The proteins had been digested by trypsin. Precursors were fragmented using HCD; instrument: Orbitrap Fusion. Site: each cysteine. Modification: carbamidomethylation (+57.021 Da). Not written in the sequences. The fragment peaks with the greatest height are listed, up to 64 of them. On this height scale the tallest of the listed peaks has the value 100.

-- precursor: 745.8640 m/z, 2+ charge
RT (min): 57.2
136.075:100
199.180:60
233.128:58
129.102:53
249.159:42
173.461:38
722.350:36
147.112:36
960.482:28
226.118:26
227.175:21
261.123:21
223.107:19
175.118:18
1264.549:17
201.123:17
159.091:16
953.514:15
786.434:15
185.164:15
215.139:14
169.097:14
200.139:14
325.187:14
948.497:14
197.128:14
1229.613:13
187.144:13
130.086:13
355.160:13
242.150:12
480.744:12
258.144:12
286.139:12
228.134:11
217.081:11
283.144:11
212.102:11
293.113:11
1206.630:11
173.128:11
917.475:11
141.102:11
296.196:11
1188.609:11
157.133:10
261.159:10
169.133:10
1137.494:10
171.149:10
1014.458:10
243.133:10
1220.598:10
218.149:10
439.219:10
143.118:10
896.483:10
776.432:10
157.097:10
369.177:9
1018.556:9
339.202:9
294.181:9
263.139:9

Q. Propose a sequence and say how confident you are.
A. LLSYYEPWYEK (confidence 99%)

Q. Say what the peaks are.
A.
  136.075 imm Y
  199.180 a2
  129.102 y1-H2O
  722.350 y5
  147.112 y1
  227.175 b2
  1264.549 y9
  159.091 imm W
  130.086 y1-NH3
  258.144 y2-H2O
  296.196 b3-H2O
  1014.458 y7
  439.219 y3